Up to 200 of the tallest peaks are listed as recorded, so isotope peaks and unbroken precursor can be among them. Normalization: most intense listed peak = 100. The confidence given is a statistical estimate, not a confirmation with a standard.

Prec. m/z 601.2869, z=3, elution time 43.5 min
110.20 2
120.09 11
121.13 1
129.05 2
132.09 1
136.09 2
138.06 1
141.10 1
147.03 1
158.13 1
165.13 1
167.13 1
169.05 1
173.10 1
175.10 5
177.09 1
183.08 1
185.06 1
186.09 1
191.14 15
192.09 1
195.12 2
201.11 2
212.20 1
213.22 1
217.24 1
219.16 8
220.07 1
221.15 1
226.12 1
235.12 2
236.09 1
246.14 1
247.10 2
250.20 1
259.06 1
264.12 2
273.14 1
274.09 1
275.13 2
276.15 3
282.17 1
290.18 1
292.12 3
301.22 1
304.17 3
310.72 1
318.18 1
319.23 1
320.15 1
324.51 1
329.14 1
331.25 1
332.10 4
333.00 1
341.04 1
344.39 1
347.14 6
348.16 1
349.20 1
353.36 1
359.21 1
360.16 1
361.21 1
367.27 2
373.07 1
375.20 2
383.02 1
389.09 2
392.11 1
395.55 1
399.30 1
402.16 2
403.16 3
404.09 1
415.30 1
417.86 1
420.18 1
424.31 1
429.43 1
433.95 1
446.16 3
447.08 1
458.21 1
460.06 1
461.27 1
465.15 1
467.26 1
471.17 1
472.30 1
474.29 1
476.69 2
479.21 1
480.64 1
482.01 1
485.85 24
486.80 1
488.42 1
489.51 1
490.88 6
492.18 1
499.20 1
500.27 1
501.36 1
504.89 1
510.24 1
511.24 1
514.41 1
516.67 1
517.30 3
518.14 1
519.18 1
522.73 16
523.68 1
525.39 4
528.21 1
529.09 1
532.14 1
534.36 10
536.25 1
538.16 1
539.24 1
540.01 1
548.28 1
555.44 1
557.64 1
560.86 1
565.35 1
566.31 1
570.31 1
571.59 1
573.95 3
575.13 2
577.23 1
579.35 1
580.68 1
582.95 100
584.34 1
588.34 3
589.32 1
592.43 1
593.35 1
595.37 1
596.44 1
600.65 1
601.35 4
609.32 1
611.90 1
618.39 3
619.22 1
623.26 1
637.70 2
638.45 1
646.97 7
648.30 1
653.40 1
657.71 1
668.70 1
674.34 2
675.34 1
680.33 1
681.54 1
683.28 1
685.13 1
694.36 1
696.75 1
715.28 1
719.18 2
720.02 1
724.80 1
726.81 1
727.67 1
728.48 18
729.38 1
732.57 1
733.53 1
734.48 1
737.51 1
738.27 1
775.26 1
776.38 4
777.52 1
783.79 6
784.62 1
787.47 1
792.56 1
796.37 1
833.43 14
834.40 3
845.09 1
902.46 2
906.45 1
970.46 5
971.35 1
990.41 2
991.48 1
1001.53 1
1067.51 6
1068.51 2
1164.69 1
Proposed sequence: AFQYGAPPHGGMAAGVDR
Estimated confidence: firm
Calculated monoisotopic mass: 1800.8366 Da | Error: +1.3 ppm | Backbone bonds with an ion: 13 of 17 | Protein: Aspartate--tRNA(Asp/Asn) ligase (aspS, A0ABU5LL13) | Protein positions: 524-541 | Stretches of unproven order: A1-F2, G11-M12, G15-D17
Matched peaks: immonium F at 120.09, immonium Y at 136.09, y1 at 175.10, a2 at 191.14, b2-H2O at 201.11, b2 at 219.16, b3 at 347.14, y4 at 446.16, y4 isotope at 447.08, y10++ at 485.85, y5 at 517.30, y5 isotope at 518.14, y16-H2O+++ at 522.73, y11-H2O++ at 525.39, y11++ at 534.36, y12-H2O++ at 573.95, y12++ at 582.95, y6 at 588.34, y6 isotope at 589.32, y13++ at 618.39, y14++ at 646.97, y15++ at 728.48, y8 at 776.38, y8 isotope at 777.52, y9 at 833.43, y9 isotope at 834.40, y10 at 970.46, y10 isotope at 971.35, y11 at 1067.51, y11 isotope at 1068.51

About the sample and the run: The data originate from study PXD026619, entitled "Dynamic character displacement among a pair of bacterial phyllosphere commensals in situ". The study's record names Rhizobium sp. Leaf68 and Sphingomonas sp. Leaf257. Cleaved with trypsin. Acquisition details: instrument Orbitrap Fusion, fragmentation HCD. Fragments were measured at unit resolution, so match them within 0.5 m/z.